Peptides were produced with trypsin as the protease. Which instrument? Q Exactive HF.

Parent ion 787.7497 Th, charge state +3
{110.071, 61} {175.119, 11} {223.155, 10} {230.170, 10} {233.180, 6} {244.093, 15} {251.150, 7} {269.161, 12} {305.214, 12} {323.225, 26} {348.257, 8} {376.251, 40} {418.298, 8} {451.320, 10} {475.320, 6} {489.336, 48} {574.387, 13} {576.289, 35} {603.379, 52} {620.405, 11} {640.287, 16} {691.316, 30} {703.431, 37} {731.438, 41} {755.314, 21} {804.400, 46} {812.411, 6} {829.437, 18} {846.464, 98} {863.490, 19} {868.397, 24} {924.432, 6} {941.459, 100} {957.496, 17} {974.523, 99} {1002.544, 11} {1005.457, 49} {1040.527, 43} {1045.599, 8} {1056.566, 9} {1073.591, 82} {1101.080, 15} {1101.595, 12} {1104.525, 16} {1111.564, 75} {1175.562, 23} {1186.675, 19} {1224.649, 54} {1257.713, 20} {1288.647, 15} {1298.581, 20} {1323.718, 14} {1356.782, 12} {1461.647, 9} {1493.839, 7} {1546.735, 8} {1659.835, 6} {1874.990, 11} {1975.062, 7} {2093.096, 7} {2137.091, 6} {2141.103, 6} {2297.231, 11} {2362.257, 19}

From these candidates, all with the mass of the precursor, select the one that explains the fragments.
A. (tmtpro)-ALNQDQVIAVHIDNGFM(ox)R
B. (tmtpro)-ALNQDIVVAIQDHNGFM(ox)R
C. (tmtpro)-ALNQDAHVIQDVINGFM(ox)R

(A)
Matching b and y ions: 19 for A, 7 for B and 7 for C.

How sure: 99%
Fragment ions: {"941.459": "y8-CH4SO", "974.523": "b6", "846.464": "b5", "1073.591": "b7", "1111.564": "y10-CH4SO", "110.071": "imm. H", "1224.649": "y11-CH4SO", "603.379": "b3", "1005.457": "y8", "489.336": "b2", "804.400": "y7-CH4SO", "1040.527": "y9-CH4SO", "731.438": "b4", "376.251": "b1", "576.289": "y5-CH4SO", "691.316": "y6-CH4SO", "868.397": "y7", "1175.562": "y10", "755.314": "y6", "1257.713": "b9", "1186.675": "b8", "829.437": "b5-NH3", "957.496": "b6-NH3", "1104.525": "y9", "640.287": "y5", "1288.647": "y11", "244.093": "internal-QD", "1323.718": "y12-CH4SO", "1356.782": "b10", "305.214": "intact tag", "175.119": "y1", "1874.990": "b15-H2O", "223.155": "internal-HI-CO", "1056.566": "b7-NH3", "1045.599": "a7", "348.257": "a1", "251.150": "internal-HI", "1493.839": "b11"}